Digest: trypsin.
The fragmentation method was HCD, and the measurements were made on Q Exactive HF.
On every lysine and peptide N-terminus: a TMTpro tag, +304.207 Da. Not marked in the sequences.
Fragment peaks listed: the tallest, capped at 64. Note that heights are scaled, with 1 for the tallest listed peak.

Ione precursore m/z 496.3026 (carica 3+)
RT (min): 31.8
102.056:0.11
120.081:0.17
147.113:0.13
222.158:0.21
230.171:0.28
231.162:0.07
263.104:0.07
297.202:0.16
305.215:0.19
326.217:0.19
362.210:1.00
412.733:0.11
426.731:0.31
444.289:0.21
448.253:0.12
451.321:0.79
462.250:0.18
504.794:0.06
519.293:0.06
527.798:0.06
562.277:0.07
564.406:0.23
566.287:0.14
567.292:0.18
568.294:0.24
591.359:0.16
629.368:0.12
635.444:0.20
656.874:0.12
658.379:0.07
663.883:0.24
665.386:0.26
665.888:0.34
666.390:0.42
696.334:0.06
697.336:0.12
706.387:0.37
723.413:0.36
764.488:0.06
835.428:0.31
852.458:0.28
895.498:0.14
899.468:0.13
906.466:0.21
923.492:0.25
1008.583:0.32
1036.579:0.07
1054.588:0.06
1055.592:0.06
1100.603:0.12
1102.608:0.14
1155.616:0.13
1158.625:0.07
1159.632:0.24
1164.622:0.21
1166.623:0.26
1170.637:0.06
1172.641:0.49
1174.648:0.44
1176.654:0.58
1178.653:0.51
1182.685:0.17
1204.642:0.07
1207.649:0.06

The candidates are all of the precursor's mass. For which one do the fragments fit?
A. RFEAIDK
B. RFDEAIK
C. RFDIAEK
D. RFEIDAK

(B)
Matched b and y ions stand at 3 for A, 12 for B, 6 for C and 3 for D.

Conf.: 99%
Identified fragments: immonium E (102.056), immonium F (120.081), b(1)++ (231.162), cleaved tag (305.215), b(3)++ (362.210), b(4)++ (426.731), y(1)+ (451.321), b(5)++ (462.250), y(6)-H2O++ (504.794), y(2)+ (564.406), b(2)-NH3+ (591.359), y(3)+ (635.444), b(3)-NH3+ (706.387), b(3)+ (723.413), y(4)+ (764.488), b(4)-NH3+ (835.428), b(4)+ (852.458), a(5)+ (895.498), b(5)-NH3+ (906.466), b(5)+ (923.492), a(6)+ (1008.583), b(6)+ (1036.579)